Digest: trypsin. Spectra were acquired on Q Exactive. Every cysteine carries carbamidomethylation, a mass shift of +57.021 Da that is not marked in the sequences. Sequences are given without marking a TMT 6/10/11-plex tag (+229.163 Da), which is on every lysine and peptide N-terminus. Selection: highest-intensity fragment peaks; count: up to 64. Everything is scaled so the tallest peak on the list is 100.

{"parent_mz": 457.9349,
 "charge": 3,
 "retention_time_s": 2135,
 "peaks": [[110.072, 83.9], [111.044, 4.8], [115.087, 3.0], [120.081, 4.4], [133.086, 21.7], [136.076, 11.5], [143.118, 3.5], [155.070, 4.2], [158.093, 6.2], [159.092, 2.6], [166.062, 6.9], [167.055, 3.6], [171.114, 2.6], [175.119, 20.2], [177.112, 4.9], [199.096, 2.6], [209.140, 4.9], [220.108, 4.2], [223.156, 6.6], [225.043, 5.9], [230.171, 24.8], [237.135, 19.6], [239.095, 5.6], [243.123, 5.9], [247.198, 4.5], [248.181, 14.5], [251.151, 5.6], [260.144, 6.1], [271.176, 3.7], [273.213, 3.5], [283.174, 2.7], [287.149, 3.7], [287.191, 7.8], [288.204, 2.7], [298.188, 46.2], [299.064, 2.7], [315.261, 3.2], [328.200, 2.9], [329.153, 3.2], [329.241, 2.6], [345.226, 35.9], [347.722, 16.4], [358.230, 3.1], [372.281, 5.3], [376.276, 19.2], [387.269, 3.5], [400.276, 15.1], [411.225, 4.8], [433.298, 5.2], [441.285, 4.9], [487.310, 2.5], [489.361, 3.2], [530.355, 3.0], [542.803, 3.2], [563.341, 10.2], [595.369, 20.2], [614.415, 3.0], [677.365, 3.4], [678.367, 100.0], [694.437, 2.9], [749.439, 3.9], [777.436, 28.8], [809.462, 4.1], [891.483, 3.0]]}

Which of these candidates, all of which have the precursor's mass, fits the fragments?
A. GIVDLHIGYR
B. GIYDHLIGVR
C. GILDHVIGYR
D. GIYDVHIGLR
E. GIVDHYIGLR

D; GIYDVHIGLR. Count of matched b and y ions: 3 for A, 8 for B, 3 for C, 14 for D and 6 for E.

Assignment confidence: secure
What each peak is: 678.367 (b(4)), 110.072 (Imm-H), 298.188 (y(5) 2+), 345.226 (y(3)), 777.436 (b(5)), 230.171 (cleaved tag), 175.119 (y(1)), 595.369 (y(5)), 237.135 (internal VH), 347.722 (y(6) 2+), 400.276 (b(2)), 136.076 (Imm-Y), 563.341 (b(3)), 287.191 (b(1)), 223.156 (internal HI-CO), 158.093 (y(1)-NH3), 251.151 (internal HI), 372.281 (a(2)), 209.140 (internal VH-CO), 441.285 (y(4)-NH3), 809.462 (y(7)), 749.439 (a(5)), 271.176 (y(2)-NH3), 143.118 (internal IG-CO), 542.803 (b(8) 2+), 328.200 (y(3)-NH3), 694.437 (y(6)), 288.204 (y(2)), 171.114 (internal IG)